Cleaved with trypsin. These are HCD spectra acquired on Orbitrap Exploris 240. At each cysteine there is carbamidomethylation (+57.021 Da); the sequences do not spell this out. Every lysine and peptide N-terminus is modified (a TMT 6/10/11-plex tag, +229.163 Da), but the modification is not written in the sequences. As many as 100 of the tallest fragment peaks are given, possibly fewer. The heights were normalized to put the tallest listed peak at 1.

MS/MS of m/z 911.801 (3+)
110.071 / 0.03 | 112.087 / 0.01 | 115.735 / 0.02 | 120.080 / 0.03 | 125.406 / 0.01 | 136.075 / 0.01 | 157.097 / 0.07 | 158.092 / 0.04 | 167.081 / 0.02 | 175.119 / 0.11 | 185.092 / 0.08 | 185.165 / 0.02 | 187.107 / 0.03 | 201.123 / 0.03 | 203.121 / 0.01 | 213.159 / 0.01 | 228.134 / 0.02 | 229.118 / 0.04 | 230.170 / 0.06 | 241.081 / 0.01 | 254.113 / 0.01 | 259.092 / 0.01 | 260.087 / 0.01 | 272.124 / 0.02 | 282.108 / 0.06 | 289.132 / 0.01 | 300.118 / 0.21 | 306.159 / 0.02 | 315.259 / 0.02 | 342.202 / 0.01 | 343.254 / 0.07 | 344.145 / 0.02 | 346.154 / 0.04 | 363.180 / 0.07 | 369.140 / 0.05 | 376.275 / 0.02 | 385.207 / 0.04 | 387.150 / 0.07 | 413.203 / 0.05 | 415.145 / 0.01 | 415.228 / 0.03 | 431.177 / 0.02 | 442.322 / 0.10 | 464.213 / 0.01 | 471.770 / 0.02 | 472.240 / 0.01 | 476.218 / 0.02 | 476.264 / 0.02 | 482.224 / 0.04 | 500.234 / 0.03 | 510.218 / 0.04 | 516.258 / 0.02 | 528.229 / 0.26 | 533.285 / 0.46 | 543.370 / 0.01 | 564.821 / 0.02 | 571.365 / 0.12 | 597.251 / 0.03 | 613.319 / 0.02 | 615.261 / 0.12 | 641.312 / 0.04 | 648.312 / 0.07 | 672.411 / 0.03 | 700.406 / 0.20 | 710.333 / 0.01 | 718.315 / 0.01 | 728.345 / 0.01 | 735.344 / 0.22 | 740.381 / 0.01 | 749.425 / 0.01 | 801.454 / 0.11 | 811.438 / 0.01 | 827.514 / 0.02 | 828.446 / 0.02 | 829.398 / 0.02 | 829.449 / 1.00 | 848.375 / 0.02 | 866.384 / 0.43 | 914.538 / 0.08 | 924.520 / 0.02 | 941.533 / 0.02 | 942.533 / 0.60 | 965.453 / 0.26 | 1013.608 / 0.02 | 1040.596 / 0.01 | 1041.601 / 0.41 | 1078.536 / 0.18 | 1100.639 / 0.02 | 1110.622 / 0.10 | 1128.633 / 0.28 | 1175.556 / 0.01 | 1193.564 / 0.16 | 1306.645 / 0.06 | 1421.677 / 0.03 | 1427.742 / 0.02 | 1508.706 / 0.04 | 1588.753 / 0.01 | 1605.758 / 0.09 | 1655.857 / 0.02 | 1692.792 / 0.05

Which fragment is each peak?
y1 +R at 175.119, y2 +M at 306.159, y3 +G at 363.180, y4 +L at 476.264, y5 +G at 533.285, y6 +D at 648.312, y7 +S at 735.344, y8 +M at 866.384, y9 +V at 965.453, y10 +L at 1078.536, y11 +D at 1193.564, y12 +L at 1306.645, y13 +D at 1421.677, y14 +S at 1508.706, y15 +P at 1605.758, y16 +S at 1692.792, b1 +L at 343.254, b2 +V at 442.322, b3 +E at 571.365, b4 +E at 700.406, b5 +E at 829.449, b6 +I at 942.533, b7 +V at 1041.601, b8 +S at 1128.633, b11 +PSD at 1427.742, b13 +LD at 1655.857, y1-NH3 at 158.092, y2-NH3 at 289.132, y3-NH3 at 346.154, y5-NH3 at 516.258, y7-NH3 at 718.315, y8-H2O at 848.375, y11-H2O at 1175.556, b5-H2O at 811.438, b6-H2O at 924.520, b8-H2O at 1110.622, a1 at 315.259, a3 at 543.370, a4 at 672.411, a5 at 801.454, a6 at 914.538, a7 at 1013.608, a8 at 1100.639, internal-SP-CO at 157.097, internal-SP-H2O at 167.081, internal-SP at 185.092, internal-IV-CO at 185.165, internal-VS at 187.107, internal-VE-CO at 201.123, internal-IV at 213.159, internal-GLG at 228.134, internal-VE at 229.118, internal-EE-H2O at 241.081, internal-SPS-H2O at 254.113, internal-EE at 259.092, internal-SDG at 260.087, internal-SPS at 272.124, internal-PSD-H2O at 282.108, internal-PSD at 300.118, internal-EIV at 342.202, internal-DLD at 344.145, internal-SPSD at 387.150, internal-PSDL at 413.203, internal-SDLD at 431.177, internal-PSDLD at 528.229, internal-PSDLDL at 641.312, immonium R-NH3 at 112.087, tag ion at 230.170

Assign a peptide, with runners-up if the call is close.
#1 LVEEEIVSPSDLDLVMSDGLGMR	near certain

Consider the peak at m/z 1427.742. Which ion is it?
Ion b11 is the peak at m/z 1427.742: the first 11 residues (LVEEEIVSPSD), charge 1+.

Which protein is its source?
Lambda-crystallin homolog (Cryl1, Q99KP3), residues 209 to 231.